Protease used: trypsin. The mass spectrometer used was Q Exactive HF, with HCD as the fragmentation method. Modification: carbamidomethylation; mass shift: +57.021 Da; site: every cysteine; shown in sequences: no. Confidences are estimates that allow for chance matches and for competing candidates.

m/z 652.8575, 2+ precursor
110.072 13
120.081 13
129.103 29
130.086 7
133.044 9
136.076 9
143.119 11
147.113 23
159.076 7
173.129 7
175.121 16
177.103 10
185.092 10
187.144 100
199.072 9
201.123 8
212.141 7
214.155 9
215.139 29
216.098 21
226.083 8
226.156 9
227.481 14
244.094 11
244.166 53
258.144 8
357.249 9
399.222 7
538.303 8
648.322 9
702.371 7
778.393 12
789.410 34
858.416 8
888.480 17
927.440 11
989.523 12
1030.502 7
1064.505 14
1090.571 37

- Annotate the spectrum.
  y1 at 147.113, y6 at 702.371, y7 at 789.410, y8 at 888.480, y9 at 989.523, y10 at 1090.571, b2 at 215.139, y1-H2O at 129.103, y1-NH3 at 130.086, y2-NH3 at 201.123, b4-H2O at 399.222, a2 at 187.144, int(NE-CO) at 216.098, int(NE-H2O) at 226.083, int(NE) at 244.094

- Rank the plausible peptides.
  TITTVSNEQLAK
Probability: 99%

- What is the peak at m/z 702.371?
  The signal at m/z 702.371 corresponds to y6, namely the last 6 residues (NEQLAK), charge 1+.

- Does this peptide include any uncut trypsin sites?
  No.

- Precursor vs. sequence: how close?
  Taking 652.8564 as the calculated m/z, the error equals +1.6 ppm.

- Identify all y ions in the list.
  y1, y6, y7, y8, y9 and y10.